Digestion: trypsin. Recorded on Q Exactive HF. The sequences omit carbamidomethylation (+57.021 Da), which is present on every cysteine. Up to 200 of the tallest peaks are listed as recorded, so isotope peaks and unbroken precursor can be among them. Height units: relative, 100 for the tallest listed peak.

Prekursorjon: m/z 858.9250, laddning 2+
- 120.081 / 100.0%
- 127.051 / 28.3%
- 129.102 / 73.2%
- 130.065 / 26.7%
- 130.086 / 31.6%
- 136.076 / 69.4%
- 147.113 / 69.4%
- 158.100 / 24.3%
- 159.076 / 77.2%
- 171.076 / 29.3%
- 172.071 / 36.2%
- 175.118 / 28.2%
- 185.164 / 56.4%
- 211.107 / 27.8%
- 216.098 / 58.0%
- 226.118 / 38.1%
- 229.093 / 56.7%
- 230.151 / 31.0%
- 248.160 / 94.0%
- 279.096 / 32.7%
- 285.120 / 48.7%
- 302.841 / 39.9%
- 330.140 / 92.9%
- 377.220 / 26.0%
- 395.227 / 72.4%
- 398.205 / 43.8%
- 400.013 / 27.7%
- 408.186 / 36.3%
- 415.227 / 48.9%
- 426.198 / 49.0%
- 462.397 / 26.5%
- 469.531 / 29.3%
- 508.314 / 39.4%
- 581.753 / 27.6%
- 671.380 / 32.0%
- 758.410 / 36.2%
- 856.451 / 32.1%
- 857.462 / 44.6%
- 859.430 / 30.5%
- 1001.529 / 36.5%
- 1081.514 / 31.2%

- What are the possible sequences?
  TGGNLGTDGSVSYLFTK
Estimated probability: 99%

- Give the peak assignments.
  120.081 -> imm F | 248.160 -> y2 | 330.140 -> b4 | 159.076 -> b2 | 129.102 -> y1-H2O | 395.227 -> y3 | 136.076 -> imm Y | 147.113 -> y1 | 216.098 -> b3 | 229.093 -> internal-GGN | 426.198 -> b5-NH3 | 508.314 -> y4 | 1001.529 -> y9 | 172.071 -> internal-GN | 758.410 -> y6 | 671.380 -> y5 | 130.086 -> y1-NH3 | 230.151 -> y2-H2O | 377.220 -> y3-H2O

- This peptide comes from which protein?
  Probable transcriptional regulatory protein PMI1113 (PMI1113, B4ETP5, Proteus mirabilis), residues 120 to 136.

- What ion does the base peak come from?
  Peak at m/z 120.081, assigned imm F: the immonium ion of phenylalanine.

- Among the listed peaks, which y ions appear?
  y1, y2, y3, y4, y5, y6 and y9.

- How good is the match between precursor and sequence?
  The error is -0.7 ppm, given a calculated m/z of 858.9256.